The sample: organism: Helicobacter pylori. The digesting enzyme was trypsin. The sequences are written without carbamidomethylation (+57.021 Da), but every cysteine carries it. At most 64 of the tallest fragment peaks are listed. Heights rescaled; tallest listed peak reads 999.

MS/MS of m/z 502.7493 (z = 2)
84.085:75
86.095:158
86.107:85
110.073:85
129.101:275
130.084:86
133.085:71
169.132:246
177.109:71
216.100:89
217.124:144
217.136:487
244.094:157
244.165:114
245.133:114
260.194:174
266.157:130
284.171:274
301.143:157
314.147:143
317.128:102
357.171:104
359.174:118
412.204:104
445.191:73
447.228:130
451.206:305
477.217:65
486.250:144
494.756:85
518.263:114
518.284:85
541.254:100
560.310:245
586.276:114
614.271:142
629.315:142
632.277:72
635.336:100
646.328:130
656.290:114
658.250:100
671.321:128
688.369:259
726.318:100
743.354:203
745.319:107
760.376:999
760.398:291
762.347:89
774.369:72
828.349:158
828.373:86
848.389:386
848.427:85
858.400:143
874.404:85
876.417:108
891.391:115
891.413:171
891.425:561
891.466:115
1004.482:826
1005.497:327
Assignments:
imm(L/I): 86.10
imm(H): 110.07
y1-H2O+: 129.10
y1-NH3+: 130.08
a2+: 217.14
b2+: 245.13
y2+: 284.17
int(NQA): 314.15
b3+: 359.17
y3+: 447.23
y4+: 518.26
b5-NH3+: 541.25
y5-NH3+: 629.32
y5+: 646.33
y6-NH3+: 743.35
y6+: 760.38
b7+: 858.40
y7-NH3+: 874.40
y7+: 891.41
Possible identities: {"IMNQAYHK": 0.99}
Theoretical neutral mass: 1003.4909 Da
Error: -6.9 ppm
Explained intensity: 35%
Backbone bonds with an ion: 7 of 7
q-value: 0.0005
Observed mass: 1003.484 Da
Stretches of unproven order: none